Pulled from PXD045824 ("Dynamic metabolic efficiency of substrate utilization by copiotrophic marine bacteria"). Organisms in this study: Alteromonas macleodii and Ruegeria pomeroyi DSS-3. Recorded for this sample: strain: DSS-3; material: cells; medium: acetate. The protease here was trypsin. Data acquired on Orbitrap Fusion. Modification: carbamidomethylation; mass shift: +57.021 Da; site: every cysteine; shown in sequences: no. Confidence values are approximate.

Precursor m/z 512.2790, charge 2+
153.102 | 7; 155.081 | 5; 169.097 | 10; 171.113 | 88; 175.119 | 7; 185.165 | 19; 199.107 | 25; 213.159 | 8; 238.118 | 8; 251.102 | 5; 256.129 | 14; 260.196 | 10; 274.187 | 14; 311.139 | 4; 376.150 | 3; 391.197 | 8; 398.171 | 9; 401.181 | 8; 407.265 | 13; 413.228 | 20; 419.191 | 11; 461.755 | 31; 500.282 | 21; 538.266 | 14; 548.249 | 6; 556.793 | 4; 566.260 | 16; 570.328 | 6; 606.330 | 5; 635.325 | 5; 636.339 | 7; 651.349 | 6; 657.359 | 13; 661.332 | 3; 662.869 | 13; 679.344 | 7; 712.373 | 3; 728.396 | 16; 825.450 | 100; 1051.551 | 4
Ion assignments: 169.097 = internal-PA, 171.113 = a2, 199.107 = b2, 238.118 = internal-PAS-H2O, 251.102 = internal-SY, 256.129 = internal-PAS, 260.196 = y2, 311.139 = internal-YF, 398.171 = internal-SYF, 407.265 = y3, 413.228 = y7 2+, 419.191 = internal-PASY, 461.755 = y8 2+, 566.260 = internal-PASYF, 570.328 = y4, 657.359 = y5, 679.344 = internal-PASYFL, 728.396 = y6, 825.450 = y7
Potential peptides:
1. TPPASYFLK (99%)
Monoisotopic mass: 1022.5437 Da
Mass error: -0.2 ppm
Matched intensity: 70%
Bonds covered: 7 of 8
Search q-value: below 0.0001
Order taken from the database: L8-K9